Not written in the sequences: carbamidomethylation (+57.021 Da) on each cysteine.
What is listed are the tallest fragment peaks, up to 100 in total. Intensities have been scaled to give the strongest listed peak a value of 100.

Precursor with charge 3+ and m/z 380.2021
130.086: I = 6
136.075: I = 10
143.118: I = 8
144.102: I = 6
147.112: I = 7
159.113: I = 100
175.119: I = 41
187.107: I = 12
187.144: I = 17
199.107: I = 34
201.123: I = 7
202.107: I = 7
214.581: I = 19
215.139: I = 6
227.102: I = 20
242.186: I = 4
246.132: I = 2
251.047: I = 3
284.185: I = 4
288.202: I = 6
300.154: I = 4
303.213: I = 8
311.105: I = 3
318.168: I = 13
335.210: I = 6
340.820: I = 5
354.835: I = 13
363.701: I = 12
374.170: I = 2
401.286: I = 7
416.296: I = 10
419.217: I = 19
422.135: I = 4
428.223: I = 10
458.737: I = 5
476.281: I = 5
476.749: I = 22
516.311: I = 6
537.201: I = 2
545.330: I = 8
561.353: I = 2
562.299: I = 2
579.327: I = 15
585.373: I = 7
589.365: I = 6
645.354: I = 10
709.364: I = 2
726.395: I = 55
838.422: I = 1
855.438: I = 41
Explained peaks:
| m/z | ion |
|---|---|
| 159.11 | a_2 |
| 175.12 | y_1 |
| 187.11 | b_2 |
| 199.11 | internal PE-CO |
| 227.10 | internal PE |
| 242.19 | internal LK |
| 303.21 | y_2 |
| 311.11 | internal FM(diox) |
| 318.17 | y_7^3+ |
| 363.70 | y_5^2+ |
| 374.17 | internal PEF |
| 416.30 | y_3 |
| 419.22 | y_6-H2O^2+ |
| 428.22 | y_6^2+ |
| 476.75 | y_7^2+ |
| 537.20 | internal PEFM(diox) |
| 562.30 | y_4-NH3 |
| 579.33 | y_4 |
| 709.36 | y_5-NH3 |
| 726.40 | y_5 |
| 855.44 | y_6 |
Best match: SVPEFM(diox)LKR
Assignment confidence: 0.90
Modified residues: dioxidation on M6
Monoisotopic mass: 1137.5852 Da
Share of listed intensity explained: 68%
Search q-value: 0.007
Measured neutral mass: 1137.584 Da

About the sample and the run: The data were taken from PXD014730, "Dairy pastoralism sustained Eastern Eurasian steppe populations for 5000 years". The sample: organism: Homo sapiens (ancient); material: dental calculus; extract: demineralized, SP3 protein extraction. Proteolytic enzyme: trypsin. Instrument of acquisition: Q Exactive.